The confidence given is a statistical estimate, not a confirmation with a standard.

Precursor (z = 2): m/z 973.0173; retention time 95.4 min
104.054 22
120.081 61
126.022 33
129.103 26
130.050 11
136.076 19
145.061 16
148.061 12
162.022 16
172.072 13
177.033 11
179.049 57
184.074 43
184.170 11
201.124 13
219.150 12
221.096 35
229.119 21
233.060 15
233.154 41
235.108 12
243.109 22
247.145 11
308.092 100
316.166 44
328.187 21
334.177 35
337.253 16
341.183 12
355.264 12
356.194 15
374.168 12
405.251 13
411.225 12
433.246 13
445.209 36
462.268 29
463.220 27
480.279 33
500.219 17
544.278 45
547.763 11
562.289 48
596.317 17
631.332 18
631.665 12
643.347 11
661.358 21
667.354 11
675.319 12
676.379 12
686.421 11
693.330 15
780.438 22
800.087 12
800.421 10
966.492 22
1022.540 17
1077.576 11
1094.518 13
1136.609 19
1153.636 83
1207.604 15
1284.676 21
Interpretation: VSFVEVMPQNQKAIGNAL
Match confidence: 90%
Formula: C86H141N23O26S | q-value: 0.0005 | Source protein: ATP synthase peripheral stalk subunit d, mitochondrial (Atp5pd, Q9DCX2) | Precursor neutral mass: 1944.020 Da | Order not fixed by the main ion series: V1-F3, P8-Q11, K12-L18
Matched peaks: 104.054 imm M, 120.081 imm F, 243.109 int. GNA, 316.166 b3-H2O, 328.187 int. VEV, 334.177 b3, 356.194 y4-H2O, 405.251 a4, 433.246 b4, 463.220 int. SFVE, 544.278 b5-H2O, 562.289 b5, 596.317 int. PQNQK, 643.347 b6-H2O, 661.358 b6, 667.354 int. PQNQKA, 686.421 y7, 1136.609 y11-NH3, 1153.636 y11, 1284.676 y12

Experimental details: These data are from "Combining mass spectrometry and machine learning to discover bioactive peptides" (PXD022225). Source species: Mus musculus. Experimental condition: material: liver; strain: C57BL/KS; genotype: Lepr db/+; health: lean control; time: age 15 weeks. No digest: the peptides were measured without adding a protease. Fragmentation method: HCD.